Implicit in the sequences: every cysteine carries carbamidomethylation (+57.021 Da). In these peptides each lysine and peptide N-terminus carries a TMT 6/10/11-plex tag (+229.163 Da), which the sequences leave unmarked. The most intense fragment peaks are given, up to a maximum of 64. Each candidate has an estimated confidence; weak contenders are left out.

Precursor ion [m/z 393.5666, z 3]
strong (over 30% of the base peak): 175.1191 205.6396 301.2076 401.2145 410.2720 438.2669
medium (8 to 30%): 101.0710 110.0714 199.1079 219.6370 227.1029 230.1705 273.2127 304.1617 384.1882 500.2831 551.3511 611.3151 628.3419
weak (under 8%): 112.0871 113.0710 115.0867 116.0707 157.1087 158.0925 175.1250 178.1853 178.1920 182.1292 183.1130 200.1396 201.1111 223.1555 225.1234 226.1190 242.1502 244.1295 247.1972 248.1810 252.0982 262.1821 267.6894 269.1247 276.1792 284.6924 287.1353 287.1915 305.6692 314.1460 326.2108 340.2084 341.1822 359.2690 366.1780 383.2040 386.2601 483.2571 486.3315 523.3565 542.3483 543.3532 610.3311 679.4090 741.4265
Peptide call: AHLQVPER (confidence 99%)
PTMs: only the fixed ones
Theoretical neutral mass: 1177.6770 Da
Explained intensity: 80%
Cleavages seen: 7 of 7
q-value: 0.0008
Protein: Basement membrane-specific heparan sulfate proteoglycan core protein (HSPG2, P98160)
Protein positions: 3654-3661
Measured neutral mass: 1177.678 Da
Peptide ends: one end was not made by the enzyme
Order not fixed by the main ion series: none
Interpreted peaks:
ion	m/z
y1	175.1191
y2	304.1617
y3	401.2145
y3++	201.1111
y4	500.2831
y5	628.3419
y6	741.4265
b1	301.2076
b2	438.2669
b2++	219.6370
b3	551.3511
b3++	276.1792
b4	679.4090
b4++	340.2084
y1-H2O	157.1087
y1-NH3	158.0925
y2-NH3	287.1353
y3-H2O	383.2040
y3-NH3	384.1882
y4-NH3	483.2571
y5-H2O	610.3311
y5-NH3	611.3151
y5-H2O++	305.6692
a1	273.2127
a2	410.2720
a3	523.3565
int. PE-CO	199.1079
int. PE	227.1029
int. LQ	242.1502
imm Q	101.0710
imm H	110.0714
imm R-NH3	112.0871
tag ion	230.1705

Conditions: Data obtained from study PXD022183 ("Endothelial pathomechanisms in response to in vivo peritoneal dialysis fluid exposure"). Sample: Homo sapiens. Micro-dissected arteriolar rings lysed in urea/thiourea/CHAPS buffer, FASP tryptic digestion, TMT 10-plex labelling, pooled, high-pH reverse-phase offline fractionation, low-pH nano-LC-MS/MS with data-dependent top-15 HCD on Orbitrap. Proteins were cut into peptides with trypsin. How were the spectra acquired? On Q Exactive, using HCD.